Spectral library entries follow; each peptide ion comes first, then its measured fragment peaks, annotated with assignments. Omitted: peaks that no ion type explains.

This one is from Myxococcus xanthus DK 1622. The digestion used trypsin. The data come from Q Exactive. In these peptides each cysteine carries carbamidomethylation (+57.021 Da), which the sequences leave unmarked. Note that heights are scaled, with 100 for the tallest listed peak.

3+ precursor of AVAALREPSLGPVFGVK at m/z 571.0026
120.081	29	F immonium
129.103	21	y1-H2O
130.087	11	y1-NH3
143.082	5	int(AA)
143.118	100	a2
147.113	20	y1
155.082	5	int(GP)
157.134	5	int(AL-CO)
169.134	7	int(PV-CO)
171.113	48	b2
173.129	11	int(SL-CO)
185.128	4	int(AL)
197.129	8	int(PV)
201.124	8	int(SL)
242.150	13	b3
246.182	7	y2
303.203	13	y3
450.271	16	y4
643.365	5	y12^2+
646.396	7	y6
699.908	8	y13^2+
703.412	14	y7
735.430	14	y14^2+
761.937	4	y15-H2O^2+
770.946	70	y15^2+
816.490	5	y8
895.493	13	b9
1000.584	7	y10
Certainty: almost certain

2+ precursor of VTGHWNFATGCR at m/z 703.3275
110.072	69	H immonium
167.093	21	int(GH-CO)
173.093	16	int(AT)
173.129	31	a2
175.119	42	y1
195.088	31	int(GH)
201.123	37	b2
240.134	7	b3-H2O
296.134	7	int(TGH)
367.208	36	a4
381.167	6	int(GHW)
395.205	26	b4
553.287	6	a5
564.256	28	y5
574.758	30	y9^2+
581.281	6	b5
603.265	16	y10^2+
653.792	7	y11^2+
695.323	14	b6
711.323	24	y6
825.367	71	y7
1011.444	100	y8
1205.525	14	y10
Certainty: almost certain

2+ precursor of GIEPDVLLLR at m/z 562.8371
84.045	17	E-H2O immonium
86.097	70	L/I immonium
102.055	27	E immonium
143.118	100	a2
171.113	53	b2
175.119	26	y1
199.108	8	int(EP-CO)
213.087	15	int(PD)
227.103	14	int(EP)
288.204	9	y2
312.156	7	int(PDV)
401.288	17	y3
413.262	19	y7^2+
514.372	19	y4
613.440	24	y5
728.469	14	y6
825.519	70	y7
954.562	12	y8
Certainty: almost certain

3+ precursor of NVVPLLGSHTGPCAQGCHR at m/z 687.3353
175.119	18	y1
183.149	17	int(PL-CO)
186.124	100	a2
211.144	17	int(PL)
214.119	96	b2
313.187	35	b3
529.229	6	y4
583.274	13	y16^3+
605.342	7	int(PLLGSH)
640.773	6	y11^2+
657.289	6	y5
712.796	15	y13^2+
769.341	26	y14^2+
825.882	12	y15^2+
865.403	17	y16-H2O^2+
865.904	21	b17-H2O^2+
874.409	99	y16^2+
923.942	19	y17^2+
985.401	9	y8
1042.429	21	y9
1143.475	17	y10
1280.535	6	y11
1424.583	6	y13
Certainty: almost certain